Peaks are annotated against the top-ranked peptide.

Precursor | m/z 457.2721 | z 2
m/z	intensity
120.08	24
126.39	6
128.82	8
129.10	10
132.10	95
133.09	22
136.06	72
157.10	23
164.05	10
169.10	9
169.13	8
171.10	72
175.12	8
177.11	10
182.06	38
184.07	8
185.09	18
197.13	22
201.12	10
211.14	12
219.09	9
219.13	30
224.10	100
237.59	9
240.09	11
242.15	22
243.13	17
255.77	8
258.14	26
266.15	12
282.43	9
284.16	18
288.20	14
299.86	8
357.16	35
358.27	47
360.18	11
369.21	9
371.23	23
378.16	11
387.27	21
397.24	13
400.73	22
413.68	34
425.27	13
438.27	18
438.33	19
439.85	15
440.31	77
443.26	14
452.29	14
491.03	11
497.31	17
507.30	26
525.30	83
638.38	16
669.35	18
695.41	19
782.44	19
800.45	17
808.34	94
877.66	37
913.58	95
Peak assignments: 132.10 (y1 +L), 219.13 (y2 +S), 185.09 (b2 +SP), 284.16 (b3 +V), 397.24 (b4 +L), 525.30 (b5 +Q), 638.38 (b6 +I), 695.41 (b7 +G), 782.44 (b8 +S), 201.12 (y2-18), 258.14 (y3-18), 371.23 (y4-18), 266.15 (b3-18), 507.30 (b5-18), 157.10 (a2), 497.31 (a5), 438.27 (internal-PVLQ)
Sequences that fit:
  SPVLQIGSL, confident
PTMs: none; Chemical formula: C41H72N10O13; Calculated mass: 912.5280 Da; Precursor mass error: +1.8 ppm; Intensity explained: 29%; Organism: Homo sapiens; Observed mass: 912.530 Da; Residues the ladder does not order: S1-P2

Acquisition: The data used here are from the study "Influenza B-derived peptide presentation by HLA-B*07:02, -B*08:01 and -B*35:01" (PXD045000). Organism(s): Homo sapiens. Recorded for this sample: strain: C1R.B*07:02; material: B-lymphoblastoid cells; genotype: transfected with HLA-B*07:02; treatment: uninfected; extract: HLA class I peptides immunopurified with W6/32 antibody; fraction: pool 4. Protease: none. The data come from Q Exactive.